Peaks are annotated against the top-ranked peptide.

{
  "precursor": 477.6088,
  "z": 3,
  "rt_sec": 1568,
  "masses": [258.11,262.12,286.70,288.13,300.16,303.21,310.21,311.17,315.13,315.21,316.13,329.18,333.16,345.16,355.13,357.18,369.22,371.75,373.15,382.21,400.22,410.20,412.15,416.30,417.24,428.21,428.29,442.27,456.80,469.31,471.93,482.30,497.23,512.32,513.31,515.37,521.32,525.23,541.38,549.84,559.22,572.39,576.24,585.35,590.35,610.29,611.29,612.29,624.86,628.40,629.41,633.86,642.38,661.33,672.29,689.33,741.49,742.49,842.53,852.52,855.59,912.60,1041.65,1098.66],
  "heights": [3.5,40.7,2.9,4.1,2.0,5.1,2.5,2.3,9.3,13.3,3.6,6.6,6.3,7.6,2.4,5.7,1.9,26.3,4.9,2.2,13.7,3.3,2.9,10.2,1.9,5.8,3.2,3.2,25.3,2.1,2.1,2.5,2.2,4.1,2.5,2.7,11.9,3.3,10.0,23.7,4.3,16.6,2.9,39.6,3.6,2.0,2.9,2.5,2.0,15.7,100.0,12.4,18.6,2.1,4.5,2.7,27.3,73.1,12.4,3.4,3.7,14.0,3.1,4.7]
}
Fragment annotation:
303.21: y(2)
416.30: y(3)
515.37: y(4)
572.39: y(5)
286.70: y(5)^2+
629.41: y(6)
315.21: y(6)^2+
742.49: y(7)
371.75: y(7)^2+
855.59: y(8)
428.29: y(8)^2+
912.60: y(9)
456.80: y(9)^2+
1041.65: y(10)
521.32: y(10)^2+
1098.66: y(11)
549.84: y(11)^2+
585.35: y(12)^2+
642.38: y(13)^2+
262.12: b(2)
333.16: b(3)
576.24: b(6)
689.33: b(7)
512.32: y(10)-H2O^2+
633.86: y(13)-NH3^2+
316.13: b(3)-NH3
373.15: b(4)-NH3
559.22: b(6)-NH3
672.29: b(7)-NH3
661.33: a(7)
471.93: precursor-NH3^3+
258.11: internal AGE
300.16: internal EGI
315.13: internal AGEG
357.18: internal GEGI
Peptide matches:
* FNAGEGIIGGVLKR [99%]
Modifications: none; Monoisotopic mass: 1429.8041 Da; Precursor error: +0.3 ppm; Share of listed intensity explained: 77%; Bond coverage: 12 of 13; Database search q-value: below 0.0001

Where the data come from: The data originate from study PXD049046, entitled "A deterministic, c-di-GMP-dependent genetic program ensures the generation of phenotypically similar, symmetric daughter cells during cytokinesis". The biological source of the sample is Myxococcus xanthus. The sample: material: cells; treatment: biotin 100 µM and cephalexin 35 µg/ml; time: 4 h; medium: 1% CTT liquid medium; extract: streptavidin enrichment of biotinylated proteins, on-bead tryptic digest. Protein cleavage by trypsin. Instrument: Orbitrap Exploris 480 (fragmentation by HCD).